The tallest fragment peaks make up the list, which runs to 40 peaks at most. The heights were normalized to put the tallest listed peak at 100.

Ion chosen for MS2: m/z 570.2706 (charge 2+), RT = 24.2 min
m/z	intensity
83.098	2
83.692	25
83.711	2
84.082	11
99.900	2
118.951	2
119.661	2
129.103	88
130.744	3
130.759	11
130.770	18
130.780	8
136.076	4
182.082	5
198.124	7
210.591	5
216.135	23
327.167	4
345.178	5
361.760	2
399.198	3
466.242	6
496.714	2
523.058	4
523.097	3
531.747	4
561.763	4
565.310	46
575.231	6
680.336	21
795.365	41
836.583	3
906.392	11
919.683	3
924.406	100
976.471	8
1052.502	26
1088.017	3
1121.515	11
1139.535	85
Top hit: SKEDDVRQY
Certainty: 0.99
PTMs: none
Elemental formula: C47H74N14O19
Calculated monoisotopic mass: 1138.5255 Da
Bond coverage: 7 of 8
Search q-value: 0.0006
Protein match: Small ribosomal subunit protein eS6 (RPS6, P62753)
Position in protein: 148-156
Species: Homo sapiens
Peak annotations:
| m/z | ion |
|---|---|
| 924.41 | y7 |
| 1139.54 | parent |
| 565.31 | y4 |
| 795.37 | y6 |
| 1052.50 | y8 |
| 216.14 | b2 |
| 680.34 | y5 |
| 84.08 | imm K-NH3 |
| 906.39 | y7-H2O |
| 198.12 | b2-H2O |
| 466.24 | y3 |
| 575.23 | b5 |
| 345.18 | b3 |
| 182.08 | y1 |
| 136.08 | imm Y |
| 561.76 | parent-NH3 2+ |
| 327.17 | b3-H2O |

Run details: The sample was prepared from Homo sapiens. The study profiles MHC class I-presented peptides of human induced pluripotent stem cells to find pluripotency-associated peptides that could serve as shared tumor-specific antigens. Three iPSC lines were analysed either untreated or after interferon gamma treatment to raise MHC-I levels, each in two technical injections. Recorded for this sample: strain: Fibro-iPSC; material: cells; treatment: interferon gamma; dose: 40 ng/mL; time: 72 hours; extract: MHC class I immunoprecipitation (W6/32). The spectra come from peptides that were not subjected to protease digestion. Run on Q Exactive HF.